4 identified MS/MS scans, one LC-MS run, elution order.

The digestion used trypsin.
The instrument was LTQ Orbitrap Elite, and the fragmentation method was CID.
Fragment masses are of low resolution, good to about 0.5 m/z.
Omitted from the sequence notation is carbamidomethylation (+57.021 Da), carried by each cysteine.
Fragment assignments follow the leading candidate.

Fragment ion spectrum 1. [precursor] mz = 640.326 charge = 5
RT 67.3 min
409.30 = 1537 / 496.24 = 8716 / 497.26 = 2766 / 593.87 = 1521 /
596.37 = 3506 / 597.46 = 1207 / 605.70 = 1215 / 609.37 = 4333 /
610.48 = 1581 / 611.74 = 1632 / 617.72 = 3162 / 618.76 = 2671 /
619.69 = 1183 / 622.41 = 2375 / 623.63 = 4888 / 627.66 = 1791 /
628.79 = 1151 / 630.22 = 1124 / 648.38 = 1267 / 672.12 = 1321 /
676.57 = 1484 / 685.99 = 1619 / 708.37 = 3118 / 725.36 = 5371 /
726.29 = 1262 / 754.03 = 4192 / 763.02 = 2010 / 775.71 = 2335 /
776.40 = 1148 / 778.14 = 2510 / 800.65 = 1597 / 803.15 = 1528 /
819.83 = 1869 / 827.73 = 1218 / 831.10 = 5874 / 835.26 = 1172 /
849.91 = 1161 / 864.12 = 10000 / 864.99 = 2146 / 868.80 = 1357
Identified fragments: 409.30 = y3; 496.24 = y4; 609.37 = y5; 708.37 = y6; 831.10 = b23^3; 864.12 = b24^3; 497.26 = y4 isotope; 610.48 = y5 isotope
First choice: VSDVDEFGSVEAQEEKKRSGAIQVLSSFR (confidence 0.90)
Calculated monoisotopic mass: 3196.6000 Da; Species: Homo sapiens

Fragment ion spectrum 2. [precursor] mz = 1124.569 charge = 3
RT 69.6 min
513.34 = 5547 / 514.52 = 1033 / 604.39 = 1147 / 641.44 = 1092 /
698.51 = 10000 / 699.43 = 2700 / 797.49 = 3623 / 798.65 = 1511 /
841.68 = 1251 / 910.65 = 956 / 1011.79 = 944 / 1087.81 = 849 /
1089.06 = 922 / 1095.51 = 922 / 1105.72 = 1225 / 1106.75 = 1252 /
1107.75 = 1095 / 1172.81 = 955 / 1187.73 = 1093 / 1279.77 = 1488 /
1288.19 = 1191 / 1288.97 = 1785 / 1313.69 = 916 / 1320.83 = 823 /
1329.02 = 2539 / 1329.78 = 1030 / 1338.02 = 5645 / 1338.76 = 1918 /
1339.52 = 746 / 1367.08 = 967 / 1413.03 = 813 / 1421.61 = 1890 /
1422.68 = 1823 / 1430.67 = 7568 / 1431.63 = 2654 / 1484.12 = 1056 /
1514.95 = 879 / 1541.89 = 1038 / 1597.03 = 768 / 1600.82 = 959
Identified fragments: 513.34 = y4; 641.44 = y5; 698.51 = y6; 797.49 = y7; 910.65 = y8; 1011.79 = y9; 1541.89 = y14; 1597.03 = b15; 1288.19 = b24^2; 1338.02 = b25^2; 1430.67 = b27^2; 514.52 = y4 isotope; 699.43 = y6 isotope; 798.65 = y7 isotope
First choice: VLENAEGDRTTPSIIAYTQDGETLVGQPAK(+42.01)R (confidence 0.90)
Calculated monoisotopic mass: 3370.7005 Da

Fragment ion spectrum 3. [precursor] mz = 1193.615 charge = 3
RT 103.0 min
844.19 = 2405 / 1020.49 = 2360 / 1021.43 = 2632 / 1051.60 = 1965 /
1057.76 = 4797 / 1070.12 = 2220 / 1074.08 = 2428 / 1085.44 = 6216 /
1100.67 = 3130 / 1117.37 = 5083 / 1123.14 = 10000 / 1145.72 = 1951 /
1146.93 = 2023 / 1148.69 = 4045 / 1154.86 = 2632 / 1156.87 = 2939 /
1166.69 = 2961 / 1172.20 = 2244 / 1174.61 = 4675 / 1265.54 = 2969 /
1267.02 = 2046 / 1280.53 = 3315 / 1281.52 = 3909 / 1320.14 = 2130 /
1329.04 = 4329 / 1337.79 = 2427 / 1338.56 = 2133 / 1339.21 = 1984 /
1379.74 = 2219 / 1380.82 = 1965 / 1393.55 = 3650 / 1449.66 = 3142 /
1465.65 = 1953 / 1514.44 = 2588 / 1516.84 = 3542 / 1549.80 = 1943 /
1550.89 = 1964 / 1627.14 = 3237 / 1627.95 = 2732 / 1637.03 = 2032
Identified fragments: 1020.49 = y8; 1379.74 = y11; 1549.80 = y13; 844.19 = y14^2; 1057.76 = y18^2; 1329.04 = y23^2; 1627.14 = y28^2; 1123.14 = y29^3; 1051.60 = b9; 1166.69 = b10; 1465.65 = b13; 1100.67 = b20^2; 1337.79 = b24^2; 1637.03 = b29^2; 1280.53 = y10 or b23^2; 1449.66 = y25^2 or b26-H2O^2; 1380.82 = y11 isotope; 1550.89 = y13 isotope
First choice: LVNPEELKQDAIDAVEQHGIVFIDEIDKICK (confidence 0.90)
Calculated monoisotopic mass: 3577.8338 Da

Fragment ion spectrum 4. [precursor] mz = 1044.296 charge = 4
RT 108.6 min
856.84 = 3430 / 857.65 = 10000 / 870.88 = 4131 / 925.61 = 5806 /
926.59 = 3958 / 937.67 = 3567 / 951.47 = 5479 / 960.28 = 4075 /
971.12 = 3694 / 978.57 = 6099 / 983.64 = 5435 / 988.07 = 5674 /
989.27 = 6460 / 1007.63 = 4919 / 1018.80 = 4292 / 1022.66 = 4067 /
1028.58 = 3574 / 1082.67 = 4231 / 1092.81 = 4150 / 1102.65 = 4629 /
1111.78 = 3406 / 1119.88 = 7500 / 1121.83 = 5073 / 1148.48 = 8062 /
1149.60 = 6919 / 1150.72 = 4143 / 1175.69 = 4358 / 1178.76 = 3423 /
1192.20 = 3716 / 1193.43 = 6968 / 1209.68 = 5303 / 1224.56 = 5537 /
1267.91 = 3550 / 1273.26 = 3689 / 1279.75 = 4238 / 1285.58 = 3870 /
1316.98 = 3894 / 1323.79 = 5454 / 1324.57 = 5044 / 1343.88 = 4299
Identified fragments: 978.57 = y8; 1148.48 = y10; 1285.58 = y11; 1192.20 = y21^2; 1209.68 = b11; 1323.79 = b12; 1316.98 = b24^2 or y35^3; 1149.60 = y10 isotope
First choice: LLIEEEAAKLVNPEELKQDAIDAVEQHGIVFIDEIDK (confidence 0.90)
Calculated monoisotopic mass: 4173.1733 Da